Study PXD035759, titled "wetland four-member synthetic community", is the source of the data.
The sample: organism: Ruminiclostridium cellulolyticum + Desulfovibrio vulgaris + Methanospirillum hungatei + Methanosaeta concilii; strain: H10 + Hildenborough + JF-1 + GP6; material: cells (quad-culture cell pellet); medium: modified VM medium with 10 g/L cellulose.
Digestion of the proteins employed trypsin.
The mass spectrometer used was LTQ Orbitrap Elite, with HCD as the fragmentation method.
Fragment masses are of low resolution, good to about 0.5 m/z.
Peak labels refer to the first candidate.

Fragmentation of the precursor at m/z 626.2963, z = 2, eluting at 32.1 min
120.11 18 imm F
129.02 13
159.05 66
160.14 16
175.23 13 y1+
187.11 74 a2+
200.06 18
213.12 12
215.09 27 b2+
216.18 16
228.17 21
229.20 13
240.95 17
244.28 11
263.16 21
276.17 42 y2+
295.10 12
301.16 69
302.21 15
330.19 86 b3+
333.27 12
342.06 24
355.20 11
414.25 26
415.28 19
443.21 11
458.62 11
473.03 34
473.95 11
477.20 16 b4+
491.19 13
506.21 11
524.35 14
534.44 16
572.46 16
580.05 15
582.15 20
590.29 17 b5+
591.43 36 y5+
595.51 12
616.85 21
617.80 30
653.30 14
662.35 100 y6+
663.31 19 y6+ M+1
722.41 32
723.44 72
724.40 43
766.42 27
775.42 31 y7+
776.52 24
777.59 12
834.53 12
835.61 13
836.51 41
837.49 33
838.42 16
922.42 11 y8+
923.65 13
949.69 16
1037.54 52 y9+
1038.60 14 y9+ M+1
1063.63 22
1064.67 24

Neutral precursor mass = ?
The calculation (m/z − 1.00728) × 2 returns 1250.578 Da.

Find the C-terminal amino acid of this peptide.
Arginine (R)

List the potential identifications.
DVDFIAAEDTR (confidence 99%)

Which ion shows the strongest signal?
For m/z 662.35, the assignment is y6+: the last 6 residues (AAEDTR), charge 1+.

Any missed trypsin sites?
The peptide contains none.

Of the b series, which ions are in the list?
b2, b3, b4 and b5.

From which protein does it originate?
Ribosomal RNA small subunit methyltransferase I (rsmI, B8I4J7, Ruminiclostridium cellulolyticum), residues 30 to 40.